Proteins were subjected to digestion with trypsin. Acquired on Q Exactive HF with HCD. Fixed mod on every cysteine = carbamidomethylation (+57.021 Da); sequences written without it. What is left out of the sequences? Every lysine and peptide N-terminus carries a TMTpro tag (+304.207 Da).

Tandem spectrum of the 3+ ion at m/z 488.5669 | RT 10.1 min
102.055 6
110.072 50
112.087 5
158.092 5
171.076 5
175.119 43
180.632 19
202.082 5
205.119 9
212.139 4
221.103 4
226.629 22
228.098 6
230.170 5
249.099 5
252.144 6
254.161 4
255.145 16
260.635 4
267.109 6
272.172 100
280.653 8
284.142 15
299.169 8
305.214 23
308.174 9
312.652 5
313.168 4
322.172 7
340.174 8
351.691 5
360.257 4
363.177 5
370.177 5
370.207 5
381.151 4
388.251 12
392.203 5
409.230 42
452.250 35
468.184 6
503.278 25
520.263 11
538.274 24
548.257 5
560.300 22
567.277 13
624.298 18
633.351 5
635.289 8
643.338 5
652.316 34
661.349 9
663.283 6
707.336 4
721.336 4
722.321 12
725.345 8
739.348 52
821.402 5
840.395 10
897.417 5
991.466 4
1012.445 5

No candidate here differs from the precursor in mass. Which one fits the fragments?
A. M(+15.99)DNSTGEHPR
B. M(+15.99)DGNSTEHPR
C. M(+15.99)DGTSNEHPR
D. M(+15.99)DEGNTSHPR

It's C: M(+15.99)DGTSNEHPR. b and y ions matched: 9 for A, 11 for B, 15 for C and 8 for D.

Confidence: 0.99
Matched peaks:
  102.055 immonium E
  110.072 immonium H
  112.087 immonium R-NH3
  158.092 y1-NH3
  175.119 y1
  202.082 internal SN
  205.119 y3++
  249.099 internal EH-H2O
  254.161 y2-H2O
  255.145 y2-NH3
  260.635 y4-H2O++
  267.109 internal EH
  272.172 y2
  305.214 cleaved tag
  370.177 y6++
  381.151 internal NEH
  392.203 y3-NH3
  409.230 y3
  452.250 b1
  468.184 internal SNEH
  503.278 b2-CH4SO
  520.263 y4-H2O
  538.274 y4
  560.300 b3-CH4SO
  567.277 b2
  624.298 b3
  635.289 y5-NH3
  652.316 y5
  661.349 b4-CH4SO
  707.336 b4-H2O
  721.336 y6-H2O
  722.321 y6-NH3
  725.345 b4
  739.348 y6
  840.395 y7
  897.417 y8
  991.466 b7-CH4SO
  1012.445 y9